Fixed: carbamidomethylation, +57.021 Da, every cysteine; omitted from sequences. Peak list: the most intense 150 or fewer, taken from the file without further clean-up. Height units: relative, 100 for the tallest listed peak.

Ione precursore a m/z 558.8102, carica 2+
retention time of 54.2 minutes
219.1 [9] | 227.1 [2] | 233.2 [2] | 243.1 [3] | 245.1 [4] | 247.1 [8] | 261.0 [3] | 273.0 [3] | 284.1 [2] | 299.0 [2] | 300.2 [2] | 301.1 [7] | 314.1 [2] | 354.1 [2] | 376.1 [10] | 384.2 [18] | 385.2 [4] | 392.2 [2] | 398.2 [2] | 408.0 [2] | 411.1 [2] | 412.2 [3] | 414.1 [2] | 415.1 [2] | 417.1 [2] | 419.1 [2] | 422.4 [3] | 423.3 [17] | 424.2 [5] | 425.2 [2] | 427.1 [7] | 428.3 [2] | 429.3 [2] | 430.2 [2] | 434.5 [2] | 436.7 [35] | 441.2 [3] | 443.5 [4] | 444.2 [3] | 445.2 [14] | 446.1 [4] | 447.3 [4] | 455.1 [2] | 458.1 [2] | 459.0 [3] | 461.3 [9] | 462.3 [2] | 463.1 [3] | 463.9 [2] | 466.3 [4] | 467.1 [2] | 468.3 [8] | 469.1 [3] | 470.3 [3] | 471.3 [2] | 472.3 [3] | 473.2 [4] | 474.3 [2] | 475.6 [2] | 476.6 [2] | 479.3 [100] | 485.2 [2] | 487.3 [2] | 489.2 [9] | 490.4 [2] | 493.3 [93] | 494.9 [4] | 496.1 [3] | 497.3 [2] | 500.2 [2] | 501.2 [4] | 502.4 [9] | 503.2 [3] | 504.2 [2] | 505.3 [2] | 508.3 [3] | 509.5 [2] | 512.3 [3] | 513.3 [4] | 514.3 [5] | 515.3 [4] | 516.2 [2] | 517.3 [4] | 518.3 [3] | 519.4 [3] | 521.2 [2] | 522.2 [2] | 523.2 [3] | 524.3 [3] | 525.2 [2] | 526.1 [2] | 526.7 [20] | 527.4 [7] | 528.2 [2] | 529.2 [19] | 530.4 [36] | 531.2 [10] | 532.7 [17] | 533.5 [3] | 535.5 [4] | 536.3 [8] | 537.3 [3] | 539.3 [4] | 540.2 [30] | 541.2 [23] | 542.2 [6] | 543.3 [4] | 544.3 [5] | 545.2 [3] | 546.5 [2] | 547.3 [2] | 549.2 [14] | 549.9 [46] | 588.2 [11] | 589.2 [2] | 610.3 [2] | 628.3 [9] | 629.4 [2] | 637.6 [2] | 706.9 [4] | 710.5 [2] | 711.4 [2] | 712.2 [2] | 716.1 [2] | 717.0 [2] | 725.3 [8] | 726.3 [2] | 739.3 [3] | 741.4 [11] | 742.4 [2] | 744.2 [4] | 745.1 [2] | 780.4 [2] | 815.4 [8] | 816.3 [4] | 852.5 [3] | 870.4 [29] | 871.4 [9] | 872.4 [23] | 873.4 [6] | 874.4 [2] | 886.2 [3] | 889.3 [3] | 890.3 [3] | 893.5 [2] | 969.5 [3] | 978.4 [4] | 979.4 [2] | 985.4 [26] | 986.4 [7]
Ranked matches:
1. M[Oxidation]VELVHFLL | 99%
Monoisotopic mass: 1115.6049 Da
Backbone bonds with an ion: 8 of 8
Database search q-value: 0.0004
Observed mass: 1115.606 Da
Order not shown by the fragments: none
Ions assigned:
245.1: y(2)
392.2: y(3)
529.2: y(4)
628.3: y(5)
741.4: y(6)
870.4: y(7)
969.5: y(8)
247.1: b(2)
376.1: b(3)
489.2: b(4)
588.2: b(5)
725.3: b(6)
872.4: b(7)
436.7: b(7)^2
985.4: b(8)
493.3: b(8)^2
852.5: y(7)-H2O
219.1: a(2)
549.9: prec-H2O^2
589.2: b(5) iso1
629.4: y(5) iso1
726.3: b(6) iso1
742.4: y(6) iso1
871.4: y(7) iso1
873.4: b(7) iso1
986.4: b(8) iso1

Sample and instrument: Experimental condition: run type: standard; material: synthetic tryptic peptide pool. How were the spectra acquired? On Orbitrap Fusion ETD, using CID. Expect fragment mass errors of up to 0.5 m/z. Source: synthetic peptides.